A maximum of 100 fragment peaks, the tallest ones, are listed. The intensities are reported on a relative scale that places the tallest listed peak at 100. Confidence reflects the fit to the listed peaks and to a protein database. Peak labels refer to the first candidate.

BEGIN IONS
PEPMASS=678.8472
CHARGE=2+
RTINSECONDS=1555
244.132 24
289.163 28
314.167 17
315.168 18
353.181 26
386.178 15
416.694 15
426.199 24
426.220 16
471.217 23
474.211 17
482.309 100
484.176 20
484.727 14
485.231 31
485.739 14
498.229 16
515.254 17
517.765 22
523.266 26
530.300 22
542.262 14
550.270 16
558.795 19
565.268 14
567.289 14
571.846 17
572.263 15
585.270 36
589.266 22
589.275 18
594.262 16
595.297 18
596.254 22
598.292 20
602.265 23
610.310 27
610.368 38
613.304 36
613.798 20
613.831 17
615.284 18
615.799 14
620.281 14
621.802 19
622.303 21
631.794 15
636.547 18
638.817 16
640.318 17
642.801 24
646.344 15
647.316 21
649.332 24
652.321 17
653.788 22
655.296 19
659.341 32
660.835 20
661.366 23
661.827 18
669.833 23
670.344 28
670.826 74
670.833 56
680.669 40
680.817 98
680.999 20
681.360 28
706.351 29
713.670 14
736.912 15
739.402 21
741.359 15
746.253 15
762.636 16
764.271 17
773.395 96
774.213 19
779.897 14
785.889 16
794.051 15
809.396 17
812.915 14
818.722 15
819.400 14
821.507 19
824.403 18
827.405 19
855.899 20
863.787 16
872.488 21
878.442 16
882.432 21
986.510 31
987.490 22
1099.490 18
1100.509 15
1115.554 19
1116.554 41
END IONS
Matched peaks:
289.16 → y2
530.30 → y4
659.34 → y5
773.40 → y6
986.51 → y8
1115.55 → y9
622.30 → y10++
485.23 → b4
827.41 → b7
613.30 → y10-H2O++
613.80 → y10-NH3++
353.18 → b3-H2O
669.83 → p-H2O++
670.34 → p-NH3++
Peptide candidates:
#1 IQENVNEQLNR	very high
Backbone bonds with an ion: 8 of 10
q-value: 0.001

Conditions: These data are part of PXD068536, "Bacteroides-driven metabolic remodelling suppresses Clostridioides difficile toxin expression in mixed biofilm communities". Species of origin: Phocaeicola dorei CL02T00C15. Protease: trypsin. The mass spectrometer was timsTOF Pro.